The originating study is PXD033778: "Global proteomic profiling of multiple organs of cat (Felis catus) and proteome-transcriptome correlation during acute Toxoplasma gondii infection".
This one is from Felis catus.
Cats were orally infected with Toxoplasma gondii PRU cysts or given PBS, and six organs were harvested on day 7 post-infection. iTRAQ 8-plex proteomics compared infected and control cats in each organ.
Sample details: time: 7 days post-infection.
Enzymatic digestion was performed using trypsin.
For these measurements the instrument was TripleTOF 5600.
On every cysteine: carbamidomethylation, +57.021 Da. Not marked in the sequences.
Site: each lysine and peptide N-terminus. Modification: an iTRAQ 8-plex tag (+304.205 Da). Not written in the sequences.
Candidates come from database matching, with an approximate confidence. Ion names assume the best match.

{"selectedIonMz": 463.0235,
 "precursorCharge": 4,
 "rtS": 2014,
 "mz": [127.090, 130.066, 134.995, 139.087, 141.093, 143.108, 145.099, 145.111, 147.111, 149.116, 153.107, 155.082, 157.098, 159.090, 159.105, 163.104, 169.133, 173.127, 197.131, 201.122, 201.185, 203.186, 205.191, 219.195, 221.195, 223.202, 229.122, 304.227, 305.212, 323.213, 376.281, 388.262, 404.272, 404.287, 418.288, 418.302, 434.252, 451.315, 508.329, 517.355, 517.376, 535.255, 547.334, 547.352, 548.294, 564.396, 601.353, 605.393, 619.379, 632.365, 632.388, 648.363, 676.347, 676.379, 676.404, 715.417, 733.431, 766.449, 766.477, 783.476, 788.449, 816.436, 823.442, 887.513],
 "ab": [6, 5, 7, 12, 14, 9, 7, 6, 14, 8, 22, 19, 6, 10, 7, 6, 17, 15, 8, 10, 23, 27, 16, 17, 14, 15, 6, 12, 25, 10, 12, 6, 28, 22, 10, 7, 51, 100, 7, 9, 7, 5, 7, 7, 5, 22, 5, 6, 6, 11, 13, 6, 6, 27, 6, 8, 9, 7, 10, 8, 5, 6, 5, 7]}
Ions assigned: 451.315 is y1 +K, 564.396 is y2 +L, 766.449 is y4 +SD, 404.287 is b1 +V, 517.355 is b2 +L, 632.388 is b3 +D, 733.431 is b4 +T, 887.513 is b6 +PG, 715.417 is b4-H2O, 376.281 is a1, 305.212 is tag ion
Ranked matches:
  VLDTPGPVSDLK - 0.99
Elemental formula: C69[13C]14H141N19[15N]2O25
Monoisotopic mass: 1848.0818 Da
Precursor error: -9.1 ppm
Explained intensity: 28%
Organism: Felis catus
Observed mass: 1848.065 Da
Stretches of unproven order: P5-G6, P7-V8, S9-D10